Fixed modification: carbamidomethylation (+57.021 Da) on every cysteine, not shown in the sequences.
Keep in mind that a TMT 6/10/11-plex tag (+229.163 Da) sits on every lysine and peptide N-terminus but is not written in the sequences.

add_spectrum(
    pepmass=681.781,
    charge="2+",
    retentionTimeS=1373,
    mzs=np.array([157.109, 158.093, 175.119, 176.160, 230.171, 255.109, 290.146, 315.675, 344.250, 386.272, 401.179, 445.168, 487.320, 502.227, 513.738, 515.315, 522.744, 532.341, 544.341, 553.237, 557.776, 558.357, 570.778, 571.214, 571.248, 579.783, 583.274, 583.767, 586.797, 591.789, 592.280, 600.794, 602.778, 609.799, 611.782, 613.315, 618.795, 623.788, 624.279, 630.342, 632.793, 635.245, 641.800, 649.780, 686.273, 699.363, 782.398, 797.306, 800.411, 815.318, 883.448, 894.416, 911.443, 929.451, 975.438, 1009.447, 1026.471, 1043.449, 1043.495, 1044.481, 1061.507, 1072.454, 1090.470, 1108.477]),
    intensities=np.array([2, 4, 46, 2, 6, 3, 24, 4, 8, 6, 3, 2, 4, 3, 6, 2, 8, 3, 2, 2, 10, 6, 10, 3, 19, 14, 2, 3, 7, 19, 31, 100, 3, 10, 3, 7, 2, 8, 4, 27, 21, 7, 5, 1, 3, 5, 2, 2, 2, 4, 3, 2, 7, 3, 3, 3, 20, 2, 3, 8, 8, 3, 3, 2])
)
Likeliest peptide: REDS[Phospho]M[Oxidation]EDR
Conf.: firm, 99%
Mods: phosphorylation on S4 and oxidation on M5
Calculated monoisotopic mass: 1361.5486 Da
Precursor neutral mass: 1361.547 Da
Residues the ladder does not order: S4-E6
Interpreted peaks: 157.109 y1-H2O+; 158.093 y1-NH3+; 175.119 y1+; 230.171 cleaved tag; 290.146 y2+; 386.272 b1+; 401.179 y3-H2O+; 487.320 a2+; 502.227 y4-CH4SO+; 515.315 b2+; 613.315 b3-NH3+; 630.342 b3+; 632.793 prec-H3PO4++; 635.245 y5-H3PO4+; 649.780 prec-CH4SO++; 699.363 b4-H3PO4+; 975.438 b6-H3PO4+; 1090.470 b7-H3PO4+

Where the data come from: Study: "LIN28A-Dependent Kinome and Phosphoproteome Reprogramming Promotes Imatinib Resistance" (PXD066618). The sample analysed here came from Homo sapiens. The study compares the proteome and phosphoproteome of the K562 chronic myeloid leukemia cell line with an imatinib-resistant derivative (ImR), cultured with or without imatinib, to find mediators of tyrosine kinase inhibitor resistance. Further TMT plexes compare ImR cells with LIN28A shRNA knockdown against scrambled control, and K562 cells overexpressing LIN28A against empty vector. Each run is a high-pH fraction of one multiplexed TMT-11plex pool, so conditions are mixed within each run. The sample: material: cells; medium: IMDM with GlutaMAX and 10% fetal bovine serum; extract: pSer/pThr phosphopeptides (Ti4+-IMAC). Cleaved with trypsin. Recorded with HCD fragmentation (instrument: Q Exactive Plus).